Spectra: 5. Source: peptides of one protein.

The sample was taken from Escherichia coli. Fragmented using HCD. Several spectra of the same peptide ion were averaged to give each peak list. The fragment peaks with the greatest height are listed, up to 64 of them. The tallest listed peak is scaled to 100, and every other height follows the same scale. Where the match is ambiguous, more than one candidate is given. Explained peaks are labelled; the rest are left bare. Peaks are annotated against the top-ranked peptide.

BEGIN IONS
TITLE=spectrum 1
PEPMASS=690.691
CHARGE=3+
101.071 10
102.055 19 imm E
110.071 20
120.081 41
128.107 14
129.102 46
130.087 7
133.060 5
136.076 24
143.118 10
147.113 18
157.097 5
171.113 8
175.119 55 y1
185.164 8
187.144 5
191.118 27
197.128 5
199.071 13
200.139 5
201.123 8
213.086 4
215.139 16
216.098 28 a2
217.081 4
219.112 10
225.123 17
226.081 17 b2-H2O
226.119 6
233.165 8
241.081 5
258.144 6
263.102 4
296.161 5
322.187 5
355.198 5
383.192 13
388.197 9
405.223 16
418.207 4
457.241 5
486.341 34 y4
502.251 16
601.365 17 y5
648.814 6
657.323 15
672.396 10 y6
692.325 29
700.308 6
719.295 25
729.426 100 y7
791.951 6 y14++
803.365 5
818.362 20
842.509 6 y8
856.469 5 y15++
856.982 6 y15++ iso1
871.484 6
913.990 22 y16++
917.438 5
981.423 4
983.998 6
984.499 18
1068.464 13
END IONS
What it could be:
* NEDEVRKENNLGADVVLR 99%

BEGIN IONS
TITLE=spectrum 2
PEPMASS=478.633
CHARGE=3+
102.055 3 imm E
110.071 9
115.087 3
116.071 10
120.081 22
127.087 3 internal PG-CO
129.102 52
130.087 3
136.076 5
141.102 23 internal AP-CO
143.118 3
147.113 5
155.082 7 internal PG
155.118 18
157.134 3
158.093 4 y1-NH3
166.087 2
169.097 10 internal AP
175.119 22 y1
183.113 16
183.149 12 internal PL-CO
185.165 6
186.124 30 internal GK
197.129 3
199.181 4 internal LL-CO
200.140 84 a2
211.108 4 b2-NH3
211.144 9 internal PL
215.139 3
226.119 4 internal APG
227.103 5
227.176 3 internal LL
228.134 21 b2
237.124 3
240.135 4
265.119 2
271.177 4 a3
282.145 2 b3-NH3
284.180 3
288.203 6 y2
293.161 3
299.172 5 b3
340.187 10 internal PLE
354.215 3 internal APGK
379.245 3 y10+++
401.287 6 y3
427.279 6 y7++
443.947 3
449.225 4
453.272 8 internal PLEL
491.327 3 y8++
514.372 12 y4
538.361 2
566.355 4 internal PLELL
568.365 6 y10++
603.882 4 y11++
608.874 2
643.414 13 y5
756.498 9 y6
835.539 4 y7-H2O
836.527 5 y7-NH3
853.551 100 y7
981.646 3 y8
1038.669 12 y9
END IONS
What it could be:
* NIAPGKPLELLLR 99%

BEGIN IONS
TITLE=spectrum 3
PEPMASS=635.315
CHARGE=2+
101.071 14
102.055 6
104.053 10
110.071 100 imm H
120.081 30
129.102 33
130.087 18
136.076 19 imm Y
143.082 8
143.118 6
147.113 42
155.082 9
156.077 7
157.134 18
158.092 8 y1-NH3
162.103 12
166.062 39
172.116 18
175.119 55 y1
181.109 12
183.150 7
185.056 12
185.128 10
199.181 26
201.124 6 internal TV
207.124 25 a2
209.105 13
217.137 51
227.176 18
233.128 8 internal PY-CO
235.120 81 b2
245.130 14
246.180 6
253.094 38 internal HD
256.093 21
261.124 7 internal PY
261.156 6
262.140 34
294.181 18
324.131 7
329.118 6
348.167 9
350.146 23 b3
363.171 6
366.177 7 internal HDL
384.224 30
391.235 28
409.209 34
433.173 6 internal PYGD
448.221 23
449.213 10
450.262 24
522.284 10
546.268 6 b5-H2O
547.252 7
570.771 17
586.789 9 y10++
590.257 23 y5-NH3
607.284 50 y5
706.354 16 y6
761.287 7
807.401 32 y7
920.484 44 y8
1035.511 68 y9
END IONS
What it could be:
* PHDLTVPYGDR 99%

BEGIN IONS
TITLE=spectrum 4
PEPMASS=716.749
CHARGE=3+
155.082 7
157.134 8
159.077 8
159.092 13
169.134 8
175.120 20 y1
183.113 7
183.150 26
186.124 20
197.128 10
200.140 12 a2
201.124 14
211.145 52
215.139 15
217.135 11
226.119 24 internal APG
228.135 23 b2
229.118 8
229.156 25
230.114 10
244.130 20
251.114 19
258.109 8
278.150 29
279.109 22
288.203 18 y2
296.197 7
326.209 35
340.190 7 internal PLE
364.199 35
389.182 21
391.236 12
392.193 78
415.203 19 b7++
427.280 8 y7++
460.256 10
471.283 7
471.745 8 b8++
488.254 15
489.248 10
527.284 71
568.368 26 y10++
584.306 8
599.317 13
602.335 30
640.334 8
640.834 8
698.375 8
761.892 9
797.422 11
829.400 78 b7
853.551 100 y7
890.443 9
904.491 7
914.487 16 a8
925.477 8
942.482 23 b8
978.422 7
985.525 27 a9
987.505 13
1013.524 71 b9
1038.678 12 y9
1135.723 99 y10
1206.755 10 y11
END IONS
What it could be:
* NIRAEMNIAPGKPLELLLR 99%

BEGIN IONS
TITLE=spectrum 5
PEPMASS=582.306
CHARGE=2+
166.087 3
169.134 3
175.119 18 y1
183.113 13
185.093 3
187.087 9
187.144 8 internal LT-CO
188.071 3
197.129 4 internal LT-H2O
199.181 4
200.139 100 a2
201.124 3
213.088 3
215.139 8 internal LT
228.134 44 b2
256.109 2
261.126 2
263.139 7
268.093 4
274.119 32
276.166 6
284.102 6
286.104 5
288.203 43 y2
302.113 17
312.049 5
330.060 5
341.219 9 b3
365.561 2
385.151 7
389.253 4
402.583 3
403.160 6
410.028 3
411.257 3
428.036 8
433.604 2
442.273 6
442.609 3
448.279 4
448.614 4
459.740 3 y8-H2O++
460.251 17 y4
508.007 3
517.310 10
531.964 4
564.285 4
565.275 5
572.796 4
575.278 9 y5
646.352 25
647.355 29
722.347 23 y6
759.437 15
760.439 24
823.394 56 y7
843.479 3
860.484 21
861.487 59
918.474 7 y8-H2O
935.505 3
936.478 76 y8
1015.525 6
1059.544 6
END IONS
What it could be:
* NILTFDGDIR 99%

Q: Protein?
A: Valine--tRNA ligase (valS, P07118).

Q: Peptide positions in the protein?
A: NILTFDGDIR (299-308), PHDLTVPYGDR (359-369), NEDEVRKENNLGADVVLR (450-467), NIRAEMNIAPGKPLELLLR (809-827), NIAPGKPLELLLR (815-827).

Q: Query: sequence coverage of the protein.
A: The protein has 951 residues and they cover 58 of them (6%).